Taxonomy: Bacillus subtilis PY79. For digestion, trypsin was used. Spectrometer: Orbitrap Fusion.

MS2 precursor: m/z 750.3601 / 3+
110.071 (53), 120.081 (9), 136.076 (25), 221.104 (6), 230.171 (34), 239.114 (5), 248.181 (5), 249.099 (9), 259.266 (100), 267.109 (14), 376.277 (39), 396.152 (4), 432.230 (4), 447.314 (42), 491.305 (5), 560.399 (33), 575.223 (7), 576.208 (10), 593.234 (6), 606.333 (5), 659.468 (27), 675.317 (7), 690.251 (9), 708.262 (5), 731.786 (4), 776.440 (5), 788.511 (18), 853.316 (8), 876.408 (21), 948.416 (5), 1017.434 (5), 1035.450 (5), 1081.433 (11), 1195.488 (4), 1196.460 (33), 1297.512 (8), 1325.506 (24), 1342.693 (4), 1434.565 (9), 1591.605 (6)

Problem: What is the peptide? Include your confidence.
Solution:
1. [TMT6plex]-SDQDTGN[Deamidated]SFYQGLN[Deamidated]DK[TMT6plex] [0.95]

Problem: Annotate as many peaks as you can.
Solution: imm. F 120.08 | imm. Y 136.08 | cleaved tag 230.17 | y1 376.28 | b2 432.23 | y2 491.31 | y3 606.33 | b4 675.32 | y5 776.44 | b7 948.42 | b8-H2O 1017.43 | b8 1035.45

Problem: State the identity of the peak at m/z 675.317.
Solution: The annotation at m/z 675.317 is b4, which stands for the first 4 residues (SDQD), charge 1+.